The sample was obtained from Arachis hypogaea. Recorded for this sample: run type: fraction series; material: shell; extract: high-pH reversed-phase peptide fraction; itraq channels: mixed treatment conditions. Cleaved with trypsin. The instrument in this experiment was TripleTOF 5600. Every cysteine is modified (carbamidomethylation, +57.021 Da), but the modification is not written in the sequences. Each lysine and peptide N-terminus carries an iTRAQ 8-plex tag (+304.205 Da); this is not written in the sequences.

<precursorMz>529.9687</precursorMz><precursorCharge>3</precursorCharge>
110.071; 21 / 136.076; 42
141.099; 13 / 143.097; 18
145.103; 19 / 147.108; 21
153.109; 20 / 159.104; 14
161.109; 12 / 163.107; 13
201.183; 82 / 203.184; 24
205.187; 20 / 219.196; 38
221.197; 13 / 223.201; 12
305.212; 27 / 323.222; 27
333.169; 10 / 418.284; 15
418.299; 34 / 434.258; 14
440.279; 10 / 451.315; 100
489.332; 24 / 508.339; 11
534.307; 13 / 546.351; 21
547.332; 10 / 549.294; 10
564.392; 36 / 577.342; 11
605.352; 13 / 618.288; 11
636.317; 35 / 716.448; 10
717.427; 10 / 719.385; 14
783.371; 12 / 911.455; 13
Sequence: EDSFQLLK
Probability: 0.99
Modifications: only the fixed ones
Molecular formula: C58[13C]14H118N16[15N]2O21
Calculated monoisotopic mass: 1586.9129 Da
Error: -18.0 ppm
Share of listed intensity explained: 30%
Bonds covered: 7 of 7
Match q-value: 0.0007
Peak annotations: 451.315 -> y(1), 564.392 -> y(2), 434.258 -> b(1), 549.294 -> b(2), 636.317 -> b(3), 783.371 -> b(4), 911.455 -> b(5), 618.288 -> b(3)-18, 305.212 -> whole tag